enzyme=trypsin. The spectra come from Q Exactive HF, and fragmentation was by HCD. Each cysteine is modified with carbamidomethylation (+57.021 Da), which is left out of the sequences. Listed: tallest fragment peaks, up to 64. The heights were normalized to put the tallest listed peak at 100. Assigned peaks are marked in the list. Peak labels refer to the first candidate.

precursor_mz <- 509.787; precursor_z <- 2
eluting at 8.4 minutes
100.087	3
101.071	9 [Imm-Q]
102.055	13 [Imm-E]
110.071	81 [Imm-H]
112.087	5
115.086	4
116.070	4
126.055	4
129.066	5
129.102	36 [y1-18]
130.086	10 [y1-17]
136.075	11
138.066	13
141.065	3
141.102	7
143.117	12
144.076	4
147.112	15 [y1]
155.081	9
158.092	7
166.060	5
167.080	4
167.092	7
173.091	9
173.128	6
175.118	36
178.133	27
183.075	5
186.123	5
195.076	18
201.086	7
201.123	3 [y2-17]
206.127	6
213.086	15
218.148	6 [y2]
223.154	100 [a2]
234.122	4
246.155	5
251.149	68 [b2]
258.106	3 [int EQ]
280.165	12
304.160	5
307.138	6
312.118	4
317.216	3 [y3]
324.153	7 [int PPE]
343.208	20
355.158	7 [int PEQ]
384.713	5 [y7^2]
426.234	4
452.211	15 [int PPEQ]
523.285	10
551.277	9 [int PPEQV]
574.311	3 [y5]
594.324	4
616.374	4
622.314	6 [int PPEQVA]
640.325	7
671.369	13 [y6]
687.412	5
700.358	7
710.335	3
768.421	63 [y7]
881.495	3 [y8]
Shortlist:
* HLPPEQVAK (prob. 0.99)
Modified residues: none
Explained intensity: 58%
Bond coverage: 7 of 8
Order not fixed by the main ion series: E5-Q6